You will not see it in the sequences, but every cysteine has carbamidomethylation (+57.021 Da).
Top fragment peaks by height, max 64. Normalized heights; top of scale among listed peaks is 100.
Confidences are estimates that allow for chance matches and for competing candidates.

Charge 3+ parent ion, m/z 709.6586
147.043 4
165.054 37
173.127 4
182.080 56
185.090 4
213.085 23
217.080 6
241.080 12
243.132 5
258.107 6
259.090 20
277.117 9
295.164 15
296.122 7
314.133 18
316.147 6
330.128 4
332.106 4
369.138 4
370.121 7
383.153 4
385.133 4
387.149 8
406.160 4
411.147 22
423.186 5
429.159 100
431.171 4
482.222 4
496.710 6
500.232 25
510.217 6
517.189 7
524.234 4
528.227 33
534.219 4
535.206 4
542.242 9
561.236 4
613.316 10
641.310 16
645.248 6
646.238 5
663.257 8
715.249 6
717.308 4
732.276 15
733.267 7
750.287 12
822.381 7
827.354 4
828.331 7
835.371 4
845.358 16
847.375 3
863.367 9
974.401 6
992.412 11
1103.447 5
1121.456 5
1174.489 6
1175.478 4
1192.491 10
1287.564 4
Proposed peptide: QEEFESIEEALPDTDVLY - very strong, 99%
Calculated monoisotopic mass: 2125.9579 Da
Matched intensity: 63%
Bonds covered: 12 of 17
Protein's organism: Homo sapiens
Cleavage: one end was not made by the enzyme
Peak annotations: y1 at 182.080 | b2-NH3 at 241.080 | b2 at 258.107 | y2 at 295.164 | int. PDT-H2O at 296.122 | int. PDT at 314.133 | int. TDV at 316.147 | int. EEA at 330.128 | int. DTD at 332.106 | b3-H2O at 369.138 | b3-NH3 at 370.121 | b3 at 387.149 | int. EEF at 406.160 | int. PDTD at 429.159 | int. DTDV at 431.171 | b4-NH3 at 517.189 | int. PDTDV at 528.227 | b4 at 534.219 | int. PDTDVL at 641.310 | b5-H2O at 645.248 | b5 at 663.257 | b6-H2O at 732.276 | b6-NH3 at 733.267 | b6 at 750.287 | y7 at 822.381 | b7-H2O at 845.358 | b7 at 863.367 | b8-H2O at 974.401 | b8 at 992.412 | b9-H2O at 1103.447 | b9 at 1121.456 | b10-H2O at 1174.489 | b10 at 1192.491 | b11-H2O at 1287.564

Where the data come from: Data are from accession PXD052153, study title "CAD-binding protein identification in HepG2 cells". The sample derives from Homo sapiens. The sample: strain: HepG2; material: cell lysate; genotype: stable expression of FLAG-tagged CAD; treatment: pull-down with bait FLAG-CAD; extract: anti-FLAG M2 affinity purification, on-bead tryptic digest. Protein cleavage by trypsin. These are HCD spectra acquired on Q Exactive.